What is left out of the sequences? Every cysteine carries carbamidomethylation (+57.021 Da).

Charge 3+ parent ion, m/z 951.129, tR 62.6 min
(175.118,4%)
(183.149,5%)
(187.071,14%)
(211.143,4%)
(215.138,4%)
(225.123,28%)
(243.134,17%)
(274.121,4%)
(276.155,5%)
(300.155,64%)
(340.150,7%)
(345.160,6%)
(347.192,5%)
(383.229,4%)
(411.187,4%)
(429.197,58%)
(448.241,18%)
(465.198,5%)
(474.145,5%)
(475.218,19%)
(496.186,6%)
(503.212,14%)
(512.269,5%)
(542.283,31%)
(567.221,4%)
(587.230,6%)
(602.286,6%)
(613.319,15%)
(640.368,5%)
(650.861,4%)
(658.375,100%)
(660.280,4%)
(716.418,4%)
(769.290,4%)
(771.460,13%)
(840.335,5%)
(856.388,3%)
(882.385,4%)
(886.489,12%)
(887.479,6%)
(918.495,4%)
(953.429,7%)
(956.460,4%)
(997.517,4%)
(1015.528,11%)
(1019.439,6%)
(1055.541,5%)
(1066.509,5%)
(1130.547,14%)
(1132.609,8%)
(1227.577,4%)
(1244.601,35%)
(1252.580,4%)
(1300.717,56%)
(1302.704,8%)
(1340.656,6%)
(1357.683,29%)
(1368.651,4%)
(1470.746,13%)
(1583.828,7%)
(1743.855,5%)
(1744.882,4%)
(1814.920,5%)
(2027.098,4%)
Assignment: [+42.0106]-SIGEIACTYACLILNDEDIPITAEK
Confidence in the match: high
Modifications: acetylation on the N-terminus
Formula: C123H199N29O44S2
Explained intensity: 70%
Cleavages seen: 16 of 24
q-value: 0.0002
Residues the ladder does not order: S1-I2, C7-Y9, A10-I13, P20-I21, E24-K25
Peak labels: 183.15: internal-IP-CO | 187.07: internal-GE | 211.14: internal-IP | 215.14: a2 | 225.12: b2-H2O | 243.13: b2 | 274.12: internal-CL | 276.16: y2 | 300.16: b3 | 345.16: internal-IAC | 347.19: y3 | 383.23: internal-PITA | 411.19: b4-H2O | 429.20: b4 | 448.24: y4 | 474.15: internal-NDED | 496.19: internal-ACTY | 512.27: internal-PITAE | 542.28: b5 | 613.32: b6 | 640.37: y6-H2O | 658.38: y6 | 771.46: y7 | 856.39: b8-H2O | 886.49: y8 | 997.52: y9-H2O | 1015.53: y9 | 1019.44: b9-H2O | 1130.55: y10 | 1227.58: y11-NH3 | 1244.60: y11 | 1340.66: y12-NH3 | 1357.68: y12 | 1814.92: y16

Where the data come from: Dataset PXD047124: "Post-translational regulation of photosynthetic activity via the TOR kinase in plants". The sample material stems from Nicotiana benthamiana. Proteins were cut into peptides with trypsin. Recorded with HCD fragmentation (instrument: Q Exactive).